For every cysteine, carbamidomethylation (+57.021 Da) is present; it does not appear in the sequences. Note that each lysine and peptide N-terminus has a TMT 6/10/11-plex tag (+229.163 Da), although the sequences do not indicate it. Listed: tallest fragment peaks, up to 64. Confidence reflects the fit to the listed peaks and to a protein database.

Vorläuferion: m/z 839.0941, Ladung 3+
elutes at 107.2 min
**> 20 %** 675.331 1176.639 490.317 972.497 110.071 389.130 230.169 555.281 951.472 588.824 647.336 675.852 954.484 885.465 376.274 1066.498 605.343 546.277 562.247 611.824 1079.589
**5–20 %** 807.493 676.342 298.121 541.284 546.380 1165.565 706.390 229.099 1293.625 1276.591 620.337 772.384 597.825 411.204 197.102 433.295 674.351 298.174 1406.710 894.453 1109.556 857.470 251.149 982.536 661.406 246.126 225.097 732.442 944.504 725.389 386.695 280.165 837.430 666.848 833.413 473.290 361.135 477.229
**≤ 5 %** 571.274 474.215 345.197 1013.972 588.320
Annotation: 675.331: b4; 490.317: y2; 972.497: b7; 110.071: H immonium; 230.169: intact tag; 555.281: b8++; 951.472: y7; 647.336: a4; 675.852: b10++; 954.484: b7-H2O; 885.465: b6; 376.274: y1; 1066.498: y8; 605.343: y3; 546.277: b8-H2O++; 562.247: b3; 611.824: b9++; 1165.565: y9; 706.390: y4; 1293.625: y10; 1276.591: y10-NH3; 772.384: b5; 197.102: SH-CO internal; 298.174: PLS internal; 1406.710: y11; 894.453: y6; 1109.556: b8; 857.470: a6; 251.149: HL internal; 225.097: SH internal; 944.504: a7; 725.389: b11++; 280.165: PLS-H2O internal; 837.430: y5; 666.848: b10-H2O++; 833.413: p-NH3+++; 473.290: y2-NH3; 477.229: a2; 345.197: b1; 588.320: y3-NH3
Candidates: {"DCGIPLSHLQVDGGMTN(deam)NK": "99%"}
PTMs: deamidation on N17
Calculated mass: 2514.2612 Da
Backbone bonds with an ion: 17 of 18
Precursor neutral mass: 2514.260 Da
Stretches of unproven order: C2-G3

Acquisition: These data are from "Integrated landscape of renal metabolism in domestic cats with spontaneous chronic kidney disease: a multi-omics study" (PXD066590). organism=Felis catus. Recorded for this sample: material: kidney cortex. Digestion was done with trypsin. The measurements were made on Orbitrap Fusion Lumos.